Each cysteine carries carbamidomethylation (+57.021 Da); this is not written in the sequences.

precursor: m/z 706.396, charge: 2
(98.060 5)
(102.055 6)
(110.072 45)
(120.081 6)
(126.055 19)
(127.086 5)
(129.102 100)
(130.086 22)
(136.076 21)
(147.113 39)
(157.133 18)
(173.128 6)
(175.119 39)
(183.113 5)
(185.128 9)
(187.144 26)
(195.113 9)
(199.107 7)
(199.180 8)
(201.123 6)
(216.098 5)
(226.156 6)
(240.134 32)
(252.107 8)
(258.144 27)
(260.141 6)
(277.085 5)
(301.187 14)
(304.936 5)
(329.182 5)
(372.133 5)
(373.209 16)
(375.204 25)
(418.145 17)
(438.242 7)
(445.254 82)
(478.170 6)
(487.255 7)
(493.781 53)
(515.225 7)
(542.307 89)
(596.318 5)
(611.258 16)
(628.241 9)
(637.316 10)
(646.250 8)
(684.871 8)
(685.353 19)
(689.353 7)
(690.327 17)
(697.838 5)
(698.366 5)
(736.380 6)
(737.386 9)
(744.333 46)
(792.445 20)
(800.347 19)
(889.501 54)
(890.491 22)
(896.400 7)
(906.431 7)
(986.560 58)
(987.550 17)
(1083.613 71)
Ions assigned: y(1) +R = 175.12; y(5) = 596.32; y(7) +PV = 792.45; y(8) +P = 889.50; y(8)++ = 445.25; y(9) +P = 986.56; y(9)++ = 493.78; y(10) +P = 1083.61; y(10)++ = 542.31; b(2) +LS = 201.12; b(3) +G = 258.14; b(4) +A = 329.18; b(2)-H2O = 183.11; b(3)-H2O = 240.13; a(2) = 173.13; a(4) = 301.19; PP internal = 195.11; SGA internal = 216.10; imm. H = 110.07
Suggested sequence: LSGAPPPPVHAVNR
Reliability: firm, 99%
Formula: C63H102N20O17
Explained intensity: 49%

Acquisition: Sample from Dreissena polymorpha. Enzymatic digestion was performed using trypsin. The mass spectrometer used for acquisition was Q Exactive.